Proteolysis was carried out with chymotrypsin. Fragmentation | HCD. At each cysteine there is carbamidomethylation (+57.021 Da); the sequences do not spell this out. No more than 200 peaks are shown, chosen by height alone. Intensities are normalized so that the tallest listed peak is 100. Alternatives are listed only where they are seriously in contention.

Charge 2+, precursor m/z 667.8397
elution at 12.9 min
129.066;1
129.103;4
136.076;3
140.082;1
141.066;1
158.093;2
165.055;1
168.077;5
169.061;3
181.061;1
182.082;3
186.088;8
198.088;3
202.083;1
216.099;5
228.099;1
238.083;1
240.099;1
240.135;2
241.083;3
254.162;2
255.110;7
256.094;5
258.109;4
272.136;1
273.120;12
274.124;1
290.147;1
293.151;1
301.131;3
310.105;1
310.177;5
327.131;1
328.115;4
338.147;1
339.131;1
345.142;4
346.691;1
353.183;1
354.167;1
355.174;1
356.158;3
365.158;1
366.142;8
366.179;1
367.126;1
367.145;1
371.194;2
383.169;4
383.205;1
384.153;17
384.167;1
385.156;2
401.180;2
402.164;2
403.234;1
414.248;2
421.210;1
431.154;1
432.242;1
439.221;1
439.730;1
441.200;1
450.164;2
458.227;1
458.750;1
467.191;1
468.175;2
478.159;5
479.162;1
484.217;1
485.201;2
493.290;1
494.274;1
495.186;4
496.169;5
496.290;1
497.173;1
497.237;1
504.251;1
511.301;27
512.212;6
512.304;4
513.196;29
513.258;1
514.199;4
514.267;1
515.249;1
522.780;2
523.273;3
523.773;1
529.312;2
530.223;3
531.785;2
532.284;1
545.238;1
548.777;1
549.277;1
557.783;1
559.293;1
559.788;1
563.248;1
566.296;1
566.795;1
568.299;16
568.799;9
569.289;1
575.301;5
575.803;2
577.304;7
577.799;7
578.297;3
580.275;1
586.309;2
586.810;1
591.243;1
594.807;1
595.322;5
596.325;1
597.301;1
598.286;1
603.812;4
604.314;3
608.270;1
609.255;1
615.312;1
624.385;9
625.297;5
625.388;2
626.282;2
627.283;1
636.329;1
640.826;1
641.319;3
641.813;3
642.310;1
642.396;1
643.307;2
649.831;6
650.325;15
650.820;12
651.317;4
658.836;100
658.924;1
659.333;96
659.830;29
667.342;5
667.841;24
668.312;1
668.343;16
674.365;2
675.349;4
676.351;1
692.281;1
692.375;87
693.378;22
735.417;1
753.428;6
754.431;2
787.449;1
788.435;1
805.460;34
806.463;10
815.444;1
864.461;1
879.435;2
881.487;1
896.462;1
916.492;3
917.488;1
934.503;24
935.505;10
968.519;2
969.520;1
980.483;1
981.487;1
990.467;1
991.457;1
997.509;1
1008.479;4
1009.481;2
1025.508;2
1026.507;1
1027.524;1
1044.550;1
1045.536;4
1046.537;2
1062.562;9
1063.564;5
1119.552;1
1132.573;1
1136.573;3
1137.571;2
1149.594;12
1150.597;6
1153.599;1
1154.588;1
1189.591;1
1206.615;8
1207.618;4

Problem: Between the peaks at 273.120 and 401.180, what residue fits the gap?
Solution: Taking the difference yields 128.060, in agreement with glutamine (Q), residue mass 128.059.

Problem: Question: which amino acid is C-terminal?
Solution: Tyrosine, symbol Y.

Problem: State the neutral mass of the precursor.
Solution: Take the m/z, subtract 1.00728, multiply what remains by 2, and you get 1333.665 Da.

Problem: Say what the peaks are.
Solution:
mz,ion
136.076,imm Y
158.093,a2
168.077,b2-H2O
169.061,b2-NH3
182.082,y1
186.088,b2
198.088,int SQ-H2O
216.099,int SQ
240.099,int QE-H2O
254.162,int PR
255.110,b3-H2O
256.094,b3-NH3
258.109,int QE
273.120,b3
274.124,b3+i
293.151,y2-NH3
310.177,y2
327.131,int SQE-H2O
345.142,int SQE
346.691,y5^2
353.183,int QEL-H2O
371.194,int QEL
383.169,b4-H2O
383.205,int PRE
384.153,b4-NH3
385.156,b4-NH3+i
401.180,b4
402.164,int GSQE
403.234,y6^2
414.248,int REK
421.210,y3-H2O
439.221,y3
439.730,b8-H2O^2
458.227,int SQEL
458.750,y7-H2O^2
496.290,int ELPR
504.251,b9-H2O^2
511.301,int PREK
512.212,b5-H2O
512.304,int PREK+i
513.196,b5-NH3
513.258,b9^2
514.199,b5-NH3+i
522.780,y8-H2O^2
523.273,y8-NH3^2
523.773,y8-NH3^2+i
530.223,b5
531.785,y8^2
532.284,y8^2+i
566.296,y9-H2O^2
566.795,y9-H2O^2+i
568.299,b10-H2O^2
568.799,b10-H2O^2+i
575.301,y9^2
575.803,y9^2+i
577.304,b10^2
594.807,y10-H2O^2
595.322,y4
596.325,y4+i
603.812,y10^2
604.314,y10^2+i
615.312,a6
625.297,b6-H2O
626.282,b6-NH3
627.283,b6-NH3+i
643.307,b6
658.836,precursor-H2O^2
659.333,precursor-H2O^2+i
659.830,precursor-H2O^2+2i
667.841,precursor^2
668.343,precursor^2+i
674.365,y5-H2O
675.349,y5-NH3
676.351,y5-NH3+i
692.375,y5
693.378,y5+i
787.449,y6-H2O
788.435,y6-NH3
805.460,y6
806.463,y6+i
879.435,b8-NH3
896.462,b8
916.492,y7-H2O
917.488,y7-H2O+i
934.503,y7
935.505,y7+i
997.509,a9
1008.479,b9-NH3
1009.481,b9-NH3+i
1025.508,b9
1026.507,b9+i
1044.550,y8-H2O
1045.536,y8-NH3
1046.537,y8-NH3+i
1062.562,y8
1063.564,y8+i
1132.573,y9-NH3
1136.573,b10-NH3
1137.571,b10-NH3+i
1149.594,y9
1150.597,y9+i
1153.599,b10
1189.591,y10-NH3
1206.615,y10
1207.618,y10+i

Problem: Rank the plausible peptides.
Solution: QGSQELPREKY - 0.99

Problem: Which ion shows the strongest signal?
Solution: Identity of m/z 658.836: precursor-H2O^2 - the whole peptide after loss of water.

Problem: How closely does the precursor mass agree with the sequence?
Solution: theoretical_mz=667.8386; error=+1.7 ppm.

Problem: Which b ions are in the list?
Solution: b2, b3, b4, b5, b6, b8, b9 and b10.